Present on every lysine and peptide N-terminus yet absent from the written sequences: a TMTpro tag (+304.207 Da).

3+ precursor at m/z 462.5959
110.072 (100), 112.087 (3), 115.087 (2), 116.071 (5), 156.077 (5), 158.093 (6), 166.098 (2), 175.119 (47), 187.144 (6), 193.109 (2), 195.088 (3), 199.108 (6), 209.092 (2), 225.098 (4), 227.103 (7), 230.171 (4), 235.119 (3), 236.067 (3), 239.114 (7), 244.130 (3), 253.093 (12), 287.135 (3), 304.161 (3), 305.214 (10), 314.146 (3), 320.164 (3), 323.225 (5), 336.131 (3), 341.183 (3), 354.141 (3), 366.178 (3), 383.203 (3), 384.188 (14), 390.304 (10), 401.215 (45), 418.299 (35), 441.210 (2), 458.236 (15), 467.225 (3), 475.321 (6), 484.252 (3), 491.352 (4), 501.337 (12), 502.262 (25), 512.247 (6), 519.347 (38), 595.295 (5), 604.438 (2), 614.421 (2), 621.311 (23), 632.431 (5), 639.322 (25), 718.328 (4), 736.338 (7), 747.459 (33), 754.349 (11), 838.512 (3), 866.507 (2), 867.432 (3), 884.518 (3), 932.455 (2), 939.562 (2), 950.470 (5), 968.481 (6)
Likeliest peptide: LTIDHTPER
ID confidence: 99%
Mods: only the fixed ones; Theoretical neutral mass: 1384.7635 Da; Error: +1.7 ppm; Backbone bonds with an ion: 8 of 8; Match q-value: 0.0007; From protein: Protein phosphatase Mn(2+)-dependent 1K (PPM1K, Q8N3J5); Species: Homo sapiens; Precursor neutral mass: 1384.766 Da
What each peak is: 175.119 = y(1)+ +R, 304.161 = y(2)+ +E, 401.215 = y(3)+ +P, 502.262 = y(4)+ +T, 639.322 = y(5)+ +H, 320.164 = y(5)++, 754.349 = y(6)+ +D, 867.432 = y(7)+ +I, 968.481 = y(8)+ +T, 418.299 = b(1)+ +L, 519.347 = b(2)+ +T, 632.431 = b(3)+ +I, 747.459 = b(4)+ +D, 884.518 = b(5)+ +H, 158.093 = y(1)-NH3+, 287.135 = y(2)-NH3+, 383.203 = y(3)-H2O+, 384.188 = y(3)-NH3+, 484.252 = y(4)-H2O+, 621.311 = y(5)-H2O+, 736.338 = y(6)-H2O+, 950.470 = y(8)-H2O+, 501.337 = b(2)-H2O+, 614.421 = b(3)-H2O+, 866.507 = b(5)-H2O+, 390.304 = a(1)+, 491.352 = a(2)+, 604.438 = a(3)+, 199.108 = int. TP, 209.092 = int. PE-H2O, 225.098 = int. DH-CO, 227.103 = int. PE, 239.114 = int. HT, 253.093 = int. DH, 336.131 = int. DHT-H2O, 354.141 = int. DHT, 366.178 = int. IDH, 467.225 = int. TIDH, 110.072 = imm H, 112.087 = imm R-NH3, 305.214 = cleaved tag

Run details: The analysed material came from Homo sapiens. Digestion of the proteins employed trypsin. Data acquired on Q Exactive HF-X. Fragment m/z values are singly charged equivalents where a charge could be assigned, and as recorded otherwise.